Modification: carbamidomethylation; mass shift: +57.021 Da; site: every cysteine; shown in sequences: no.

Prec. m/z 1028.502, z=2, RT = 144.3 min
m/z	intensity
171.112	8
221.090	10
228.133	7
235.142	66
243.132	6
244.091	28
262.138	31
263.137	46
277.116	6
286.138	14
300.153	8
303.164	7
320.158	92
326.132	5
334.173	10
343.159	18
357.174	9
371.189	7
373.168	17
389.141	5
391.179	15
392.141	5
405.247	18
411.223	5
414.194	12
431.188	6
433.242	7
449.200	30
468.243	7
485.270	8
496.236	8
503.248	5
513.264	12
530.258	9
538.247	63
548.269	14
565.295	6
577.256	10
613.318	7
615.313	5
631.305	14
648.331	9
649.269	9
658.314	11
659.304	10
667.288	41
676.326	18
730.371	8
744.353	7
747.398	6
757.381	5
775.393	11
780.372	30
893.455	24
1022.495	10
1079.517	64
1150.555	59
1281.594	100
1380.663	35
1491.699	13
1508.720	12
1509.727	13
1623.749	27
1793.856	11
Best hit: VYGLDQVMAGELLEFEDK
Estimated probability: 99%
Share of listed intensity explained: 89%
Explained peaks:
y11 1281.59
b3 320.16
a2 235.14
y9 1079.52
y4 538.25
y10 1150.56
b2 263.14
y5 667.29
y12 1380.66
y2 262.14
y6 780.37
int. YGLD 449.20
int. DQ 244.09
y14 1623.75
y7 893.46
a4 405.25
b6 676.33
int. DQV 343.16
y3-H2O 373.17
y3 391.18
int. GLD 286.14
b5 548.27
y13-NH3 1491.70
y13+i 1509.73
y13 1508.72
int. GLDQ 414.19
b7 775.39
b6-H2O 658.31
y16 1793.86
int. YG 221.09
b6-NH3 659.30
y8 1022.50
int. YGL 334.17
a6 648.33
int. LDQ 357.17
b5-H2O 530.26
int. GEL 300.15
int. GL 171.11
int. AGEL 371.19
int. QV 228.13
b4 433.24
int. EF 277.12
a7 747.40
int. EL 243.13
int. FED 392.14
b7-H2O 757.38

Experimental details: Protease for the digest: trypsin. Acquisition instrument: Q Exactive.